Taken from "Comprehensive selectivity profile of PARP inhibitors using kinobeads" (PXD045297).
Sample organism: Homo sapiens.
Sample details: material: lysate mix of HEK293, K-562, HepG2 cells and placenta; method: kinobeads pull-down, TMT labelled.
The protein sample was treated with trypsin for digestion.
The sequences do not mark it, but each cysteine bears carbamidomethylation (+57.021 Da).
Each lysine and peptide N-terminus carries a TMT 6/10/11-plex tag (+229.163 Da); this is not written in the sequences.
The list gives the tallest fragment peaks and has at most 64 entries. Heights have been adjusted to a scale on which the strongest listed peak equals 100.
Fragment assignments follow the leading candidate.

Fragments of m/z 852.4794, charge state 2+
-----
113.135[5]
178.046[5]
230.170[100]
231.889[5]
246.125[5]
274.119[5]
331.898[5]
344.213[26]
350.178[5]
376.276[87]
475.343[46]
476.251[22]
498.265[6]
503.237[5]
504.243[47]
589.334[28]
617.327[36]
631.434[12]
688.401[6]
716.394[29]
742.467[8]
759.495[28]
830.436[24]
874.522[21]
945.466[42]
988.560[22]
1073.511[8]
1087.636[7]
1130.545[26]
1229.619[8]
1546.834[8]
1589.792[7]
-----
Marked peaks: 376.276 = y1; 475.343 = y2; 631.434 = y4; 759.495 = y5; 874.522 = y6; 988.560 = y7; 1087.636 = y8; 344.213 = b1; 504.243 = b2; 617.327 = b3; 716.394 = b4; 830.436 = b5; 945.466 = b6; 1130.545 = b8; 1229.619 = b9; 742.467 = y5-NH3; 476.251 = a2; 589.334 = a3; 688.401 = a4; 246.125 = internal CL-CO; 274.119 = internal CL; 230.170 = tag ion
Peptide candidates:
  NCLVNDQGVVK, secure
Matched intensity: 91%; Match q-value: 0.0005; From protein: Tyrosine-protein kinase BTK (BTK, Q06187); Residues: 526-536; Protein's organism: Homo sapiens; Residues the ladder does not order: none